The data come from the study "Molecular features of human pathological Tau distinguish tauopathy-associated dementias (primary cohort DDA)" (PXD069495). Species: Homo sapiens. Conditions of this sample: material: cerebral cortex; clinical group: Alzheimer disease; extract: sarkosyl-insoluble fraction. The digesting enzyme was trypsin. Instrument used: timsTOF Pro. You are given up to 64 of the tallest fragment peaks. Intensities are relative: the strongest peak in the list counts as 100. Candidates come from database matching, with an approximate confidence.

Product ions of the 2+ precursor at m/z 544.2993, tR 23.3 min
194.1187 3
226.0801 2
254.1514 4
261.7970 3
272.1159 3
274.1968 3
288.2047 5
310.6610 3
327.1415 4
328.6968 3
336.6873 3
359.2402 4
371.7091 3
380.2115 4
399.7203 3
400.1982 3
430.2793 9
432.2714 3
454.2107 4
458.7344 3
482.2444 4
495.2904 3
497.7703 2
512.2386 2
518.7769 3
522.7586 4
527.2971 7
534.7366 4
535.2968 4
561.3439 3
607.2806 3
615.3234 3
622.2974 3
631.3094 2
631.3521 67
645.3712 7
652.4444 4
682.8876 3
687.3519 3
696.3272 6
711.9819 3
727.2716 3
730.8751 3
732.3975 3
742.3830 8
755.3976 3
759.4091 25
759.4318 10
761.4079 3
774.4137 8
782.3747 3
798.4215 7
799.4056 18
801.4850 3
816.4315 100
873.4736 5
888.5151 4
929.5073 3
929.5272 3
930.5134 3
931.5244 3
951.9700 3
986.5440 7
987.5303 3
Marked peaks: {"288.2047": "y2 +LR", "359.2402": "y3 +A", "430.2793": "y4 +A", "631.3521": "y6 +SN", "759.4091": "y7 +Q", "380.2115": "y7++", "816.4315": "y8 +G", "929.5073": "y9 +L", "986.5440": "y10 +G", "527.2971": "y5-NH3", "742.3830": "y7-NH3", "798.4215": "y8-H2O", "799.4056": "y8-NH3", "399.7203": "y8-H2O++", "254.1514": "b3-H2O", "782.3747": "b9-H2O", "535.2968": "p-H2O++"}
Best candidate: TGLGQSNAALR 0.99
Modified residues: none; Precursor mass error: +5.4 ppm; Protein match: Golgin subfamily A member 3 (GOLGA3, Q08378); Residues: 1122-1132; Protein's organism: Homo sapiens; Measured neutral mass: 1086.584 Da